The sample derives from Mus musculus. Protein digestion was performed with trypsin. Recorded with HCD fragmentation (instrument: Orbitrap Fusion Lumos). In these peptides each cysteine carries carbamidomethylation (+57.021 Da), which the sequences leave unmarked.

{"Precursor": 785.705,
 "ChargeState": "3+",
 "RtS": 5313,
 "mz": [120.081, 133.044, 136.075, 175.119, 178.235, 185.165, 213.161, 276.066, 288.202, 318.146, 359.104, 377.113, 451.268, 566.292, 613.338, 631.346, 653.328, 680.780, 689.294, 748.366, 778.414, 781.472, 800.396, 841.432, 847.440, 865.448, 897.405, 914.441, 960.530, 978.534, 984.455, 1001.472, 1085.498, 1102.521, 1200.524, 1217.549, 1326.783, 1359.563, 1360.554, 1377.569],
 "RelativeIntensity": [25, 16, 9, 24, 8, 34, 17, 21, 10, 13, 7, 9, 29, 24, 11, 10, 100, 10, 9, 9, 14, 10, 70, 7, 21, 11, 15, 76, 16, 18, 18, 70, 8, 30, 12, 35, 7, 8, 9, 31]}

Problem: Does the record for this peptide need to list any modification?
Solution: The answer is no.

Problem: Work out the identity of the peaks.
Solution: y1 (175.119); y2 (288.202); y3 (451.268); y4 (566.292); y5 (653.328); y6 (800.396); y7 (914.441); y8 (1001.472); y9 (1102.521); y10 (1217.549); y11 (1377.569); y11^2 (689.294); b2 (213.161); b6 (631.346); b7 (778.414); b8 (865.448); b9 (978.534); y7-NH3 (897.405); y9-NH3 (1085.498); y10-NH3 (1200.524); y11-H2O (1359.563); y11-NH3 (1360.554); y11-NH3^2 (680.780); b6-H2O (613.338); b8-H2O (847.440); b9-H2O (960.530); a2 (185.165); internal-CD (276.066); internal-GPY (318.146); internal-CDT-H2O (359.104); internal-CDT (377.113); immonium F (120.081); immonium C(cam) (133.044); immonium Y (136.075)

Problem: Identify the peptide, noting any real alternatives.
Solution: VLGPYTFSICDTSNFSDYIR
Certainty: 99%

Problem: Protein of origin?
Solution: Ubiquitin-like modifier-activating enzyme 1 (Uba1, Q02053), residues 269 to 288.

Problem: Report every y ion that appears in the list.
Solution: y1, y2, y3, y4, y5, y6, y7, y8, y9, y10 and y11.

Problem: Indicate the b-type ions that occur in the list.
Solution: b2, b6, b7, b8 and b9.

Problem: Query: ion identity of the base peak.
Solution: You are looking at y5 at m/z 653.328, which corresponds to the last 5 residues (SDYIR), charge 1+.